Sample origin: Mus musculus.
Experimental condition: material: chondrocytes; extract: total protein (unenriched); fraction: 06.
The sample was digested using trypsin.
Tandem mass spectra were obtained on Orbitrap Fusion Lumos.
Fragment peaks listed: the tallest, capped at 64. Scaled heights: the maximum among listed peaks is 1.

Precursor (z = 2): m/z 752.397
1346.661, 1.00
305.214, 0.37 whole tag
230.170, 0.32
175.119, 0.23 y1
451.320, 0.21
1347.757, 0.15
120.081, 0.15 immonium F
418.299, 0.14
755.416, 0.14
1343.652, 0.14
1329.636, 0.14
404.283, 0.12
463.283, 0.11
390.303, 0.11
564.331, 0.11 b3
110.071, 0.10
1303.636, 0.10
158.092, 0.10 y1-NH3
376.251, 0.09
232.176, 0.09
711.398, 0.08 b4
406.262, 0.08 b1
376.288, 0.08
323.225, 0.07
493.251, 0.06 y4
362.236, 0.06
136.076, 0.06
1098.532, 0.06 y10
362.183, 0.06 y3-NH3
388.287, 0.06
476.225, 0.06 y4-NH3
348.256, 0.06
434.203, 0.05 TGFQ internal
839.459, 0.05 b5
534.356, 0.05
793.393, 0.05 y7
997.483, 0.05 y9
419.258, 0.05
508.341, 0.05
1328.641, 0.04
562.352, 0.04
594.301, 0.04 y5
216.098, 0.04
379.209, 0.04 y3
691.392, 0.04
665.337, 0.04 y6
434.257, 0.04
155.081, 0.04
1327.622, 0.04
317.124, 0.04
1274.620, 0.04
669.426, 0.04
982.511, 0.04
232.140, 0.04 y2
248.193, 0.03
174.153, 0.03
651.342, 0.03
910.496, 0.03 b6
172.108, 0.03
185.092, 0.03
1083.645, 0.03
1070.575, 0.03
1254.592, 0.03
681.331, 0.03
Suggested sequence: [+304.2071]-TTGFQATNFGR (prob. 99%)
Modifications: a TMTpro tag on the N-terminus; Calculated mass: 1502.7802 Da; Intensity explained: 29%; Bonds covered: 10 of 10; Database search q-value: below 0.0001; Protein: Deoxyhypusine synthase (Dhps, Q3TXU5); Species: Mus musculus; Neutral mass: 1502.779 Da
Probable co-eluting peptide: [+304.2071]-ASVESGFAK[+304.2071], charge 2, m/z 752.44; its peaks: y1 at 451.320; b2 at 463.283; b3 at 562.352; y3 at 669.426; b4 at 691.392; b7 at 982.511